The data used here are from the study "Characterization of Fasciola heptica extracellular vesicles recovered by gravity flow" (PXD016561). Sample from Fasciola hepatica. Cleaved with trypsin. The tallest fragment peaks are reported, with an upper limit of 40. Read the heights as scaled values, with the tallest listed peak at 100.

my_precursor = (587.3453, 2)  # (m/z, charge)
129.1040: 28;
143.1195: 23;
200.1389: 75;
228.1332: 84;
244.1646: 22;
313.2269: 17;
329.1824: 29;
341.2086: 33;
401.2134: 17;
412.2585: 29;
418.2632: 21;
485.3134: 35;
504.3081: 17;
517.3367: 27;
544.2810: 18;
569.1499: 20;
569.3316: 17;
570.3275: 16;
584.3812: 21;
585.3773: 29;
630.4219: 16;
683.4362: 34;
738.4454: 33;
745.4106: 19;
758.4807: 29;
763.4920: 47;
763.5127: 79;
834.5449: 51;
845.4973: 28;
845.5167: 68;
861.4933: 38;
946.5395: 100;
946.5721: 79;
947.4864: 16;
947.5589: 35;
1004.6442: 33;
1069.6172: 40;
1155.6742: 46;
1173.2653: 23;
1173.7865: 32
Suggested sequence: NLTSQIVSALK
Probability: 99%
Calculated mass: 1172.6765 Da
Precursor mass error: -0.4 ppm
Bond coverage: 6 of 10
Source protein: non-specific serine/threonine protein kinase (D915_004013, A0A4E0RFD5)
Organism: Fasciola hepatica
Neutral mass: 1172.676 Da
Annotation:
- 228.13: b2
- 946.57: y9
- 200.14: a2
- 845.52: y8
- 758.48: y7
- 329.18: b3
- 129.10: y1-18
- 517.34: y5
- 418.26: y4
- 544.28: b5
- 313.23: y3-18
- 630.42: y6